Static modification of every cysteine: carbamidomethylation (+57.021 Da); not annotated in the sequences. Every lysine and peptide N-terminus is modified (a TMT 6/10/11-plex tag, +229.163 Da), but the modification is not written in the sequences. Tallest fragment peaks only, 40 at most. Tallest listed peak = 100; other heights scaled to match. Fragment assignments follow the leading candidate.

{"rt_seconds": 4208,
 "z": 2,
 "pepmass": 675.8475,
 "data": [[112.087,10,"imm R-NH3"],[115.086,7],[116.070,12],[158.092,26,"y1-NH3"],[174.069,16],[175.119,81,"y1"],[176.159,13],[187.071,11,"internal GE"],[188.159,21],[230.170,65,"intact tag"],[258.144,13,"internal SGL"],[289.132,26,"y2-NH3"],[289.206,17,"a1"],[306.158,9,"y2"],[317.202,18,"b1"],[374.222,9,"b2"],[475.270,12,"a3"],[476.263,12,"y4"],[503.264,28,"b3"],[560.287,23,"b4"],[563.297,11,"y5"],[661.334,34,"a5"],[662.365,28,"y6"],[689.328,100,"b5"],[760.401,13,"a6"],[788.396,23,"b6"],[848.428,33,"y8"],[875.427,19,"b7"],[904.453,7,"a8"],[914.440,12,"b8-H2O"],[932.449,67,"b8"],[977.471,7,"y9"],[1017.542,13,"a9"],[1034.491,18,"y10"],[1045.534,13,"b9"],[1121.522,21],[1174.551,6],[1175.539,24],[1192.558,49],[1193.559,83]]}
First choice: SGEGEVSGLMR [0.99]
Modifications: only the fixed ones; Molecular formula: C52[13C]4H96N15[15N]O20S; Theoretical neutral mass: 1349.6812 Da; Share of listed intensity explained: 75%; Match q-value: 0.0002; Source protein: Transcription intermediary factor 1-beta (TRIM28, Q13263); Protein's organism: Homo sapiens; Observed mass: 1349.680 Da

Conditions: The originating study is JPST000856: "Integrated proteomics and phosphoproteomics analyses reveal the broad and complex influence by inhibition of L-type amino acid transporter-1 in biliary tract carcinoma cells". Material from Homo sapiens was analysed. Experimental condition: strain: KKU-100; material: biliary tract cancer cells; extract: whole proteome. Cleavage enzyme: trypsin. The peptides were measured on Q Exactive.